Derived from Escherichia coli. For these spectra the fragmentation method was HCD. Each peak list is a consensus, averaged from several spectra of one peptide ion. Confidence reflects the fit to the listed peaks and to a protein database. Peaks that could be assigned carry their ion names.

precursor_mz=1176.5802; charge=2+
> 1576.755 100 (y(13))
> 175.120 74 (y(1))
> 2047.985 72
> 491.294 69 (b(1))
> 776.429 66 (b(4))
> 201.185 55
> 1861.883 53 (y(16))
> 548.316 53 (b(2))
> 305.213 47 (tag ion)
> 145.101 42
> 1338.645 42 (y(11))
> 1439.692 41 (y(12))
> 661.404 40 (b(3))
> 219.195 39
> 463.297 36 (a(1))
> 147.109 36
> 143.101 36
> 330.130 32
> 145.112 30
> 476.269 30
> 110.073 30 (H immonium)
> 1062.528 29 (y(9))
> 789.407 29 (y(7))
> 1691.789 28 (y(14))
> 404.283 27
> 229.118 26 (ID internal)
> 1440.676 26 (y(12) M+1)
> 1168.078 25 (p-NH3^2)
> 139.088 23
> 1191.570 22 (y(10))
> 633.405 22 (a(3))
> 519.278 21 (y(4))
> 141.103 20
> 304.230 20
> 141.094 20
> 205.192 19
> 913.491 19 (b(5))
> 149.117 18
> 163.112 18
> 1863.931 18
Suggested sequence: [iTRAQ8plex]-WGIDHTFEC[Carbamidomethyl]IGNVNVMR 99%
Intensity explained: 62%; Bonds covered: 11 of 16; Protein's organism: Escherichia coli